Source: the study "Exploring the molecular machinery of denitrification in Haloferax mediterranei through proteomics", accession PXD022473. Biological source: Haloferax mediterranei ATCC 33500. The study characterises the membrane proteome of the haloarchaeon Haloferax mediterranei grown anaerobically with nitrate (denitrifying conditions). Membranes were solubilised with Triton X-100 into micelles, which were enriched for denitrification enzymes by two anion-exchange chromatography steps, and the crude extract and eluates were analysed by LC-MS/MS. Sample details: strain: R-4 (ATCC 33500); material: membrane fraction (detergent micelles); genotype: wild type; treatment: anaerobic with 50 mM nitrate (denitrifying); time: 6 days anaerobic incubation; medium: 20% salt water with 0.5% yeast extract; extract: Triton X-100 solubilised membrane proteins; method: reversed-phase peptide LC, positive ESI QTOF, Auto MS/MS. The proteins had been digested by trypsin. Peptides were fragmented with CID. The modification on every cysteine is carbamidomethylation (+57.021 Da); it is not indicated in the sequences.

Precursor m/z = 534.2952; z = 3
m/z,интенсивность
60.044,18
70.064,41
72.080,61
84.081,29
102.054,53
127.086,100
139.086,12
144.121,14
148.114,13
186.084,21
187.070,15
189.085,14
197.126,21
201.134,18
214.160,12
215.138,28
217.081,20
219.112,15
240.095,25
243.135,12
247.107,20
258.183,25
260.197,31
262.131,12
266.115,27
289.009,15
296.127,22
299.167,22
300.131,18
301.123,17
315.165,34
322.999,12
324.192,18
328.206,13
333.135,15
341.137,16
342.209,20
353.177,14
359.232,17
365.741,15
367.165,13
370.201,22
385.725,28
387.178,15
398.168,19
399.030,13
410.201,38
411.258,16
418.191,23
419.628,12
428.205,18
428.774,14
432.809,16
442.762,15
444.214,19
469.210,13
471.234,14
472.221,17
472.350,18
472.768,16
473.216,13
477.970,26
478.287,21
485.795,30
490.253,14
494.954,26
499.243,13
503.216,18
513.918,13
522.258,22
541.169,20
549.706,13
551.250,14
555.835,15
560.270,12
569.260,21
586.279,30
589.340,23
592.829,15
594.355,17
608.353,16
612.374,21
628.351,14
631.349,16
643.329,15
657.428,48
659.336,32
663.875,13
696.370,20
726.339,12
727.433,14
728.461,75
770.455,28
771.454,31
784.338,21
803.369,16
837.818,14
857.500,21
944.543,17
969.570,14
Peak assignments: 260.197 = y2 +LK, 472.350 = y4 +LV, 657.428 = y6 +AN, 728.461 = y7 +A, 857.500 = y8 +E, 944.543 = y9 +S, 472.768 = y9++, 428.205 = b4, 499.243 = b5 +A, 586.279 = b6 +S, 628.351 = y13-NH3++, 663.875 = y14-NH3++, 240.095 = b2-H2O, 410.201 = b4-H2O, 569.260 = b6-NH3, 726.339 = b8-H2O, 102.054 = a1, 299.167 = QAV internal, 60.044 = imm S, 72.080 = imm V, 84.081 = imm K-NH3
Leading candidate: EQAVASASEAANLVLK - very likely, 90%
Chemical formula: C68H117N19O25; Intensity explained: 28%; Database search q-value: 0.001; Observed mass: 1599.864 Da